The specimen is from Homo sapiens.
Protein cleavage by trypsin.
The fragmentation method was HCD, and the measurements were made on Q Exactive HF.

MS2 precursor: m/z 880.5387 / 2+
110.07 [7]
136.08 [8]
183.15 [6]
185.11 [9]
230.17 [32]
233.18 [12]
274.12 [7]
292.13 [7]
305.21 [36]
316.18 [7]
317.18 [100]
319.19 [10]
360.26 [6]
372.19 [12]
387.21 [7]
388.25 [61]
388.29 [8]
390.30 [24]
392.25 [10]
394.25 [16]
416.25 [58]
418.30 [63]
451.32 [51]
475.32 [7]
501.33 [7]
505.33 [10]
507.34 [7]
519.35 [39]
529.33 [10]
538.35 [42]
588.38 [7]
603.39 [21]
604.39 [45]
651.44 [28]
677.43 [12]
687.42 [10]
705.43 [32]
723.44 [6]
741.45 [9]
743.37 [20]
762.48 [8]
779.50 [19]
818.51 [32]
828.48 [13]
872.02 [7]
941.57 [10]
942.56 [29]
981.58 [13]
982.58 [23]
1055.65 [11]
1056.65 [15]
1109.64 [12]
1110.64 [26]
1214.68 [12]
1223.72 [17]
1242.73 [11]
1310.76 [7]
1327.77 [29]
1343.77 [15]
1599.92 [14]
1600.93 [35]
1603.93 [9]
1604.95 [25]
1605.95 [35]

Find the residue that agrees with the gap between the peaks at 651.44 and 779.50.
Gap: 128.06 | Match: glutamine (Q) | Residue mass: 128.06

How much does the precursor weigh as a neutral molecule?
Applying (m/z − 1.00728) × 2 yields 1759.063 Da.

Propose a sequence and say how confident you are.
(tmtpro)-LTWLYQLSK(tmtpro) - secure

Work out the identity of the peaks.
y1 +K(tmtpro) 451.32, y2 +S 538.35, y3 +L 651.44, y4 +Q 779.50, y5 +Y 942.56, y6 +L 1055.65, b1 +(tmtpro)-L 418.30, b2 +T 519.35, b3 +W 705.43, b4 +L 818.51, b5 +Y 981.58, b6 +Q 1109.64, y4-NH3 762.48, y7-H2O 1223.72, b2-H2O 501.33, b3-H2O 687.42, a1 390.30, a3 677.43, p-NH3^2+ 872.02, imm. Y 136.08, whole tag 305.21

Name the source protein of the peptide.
Cullin-1 (CUL1, Q13616), residues 579 to 587.

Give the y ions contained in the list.
y1, y2, y3, y4, y5 and y6.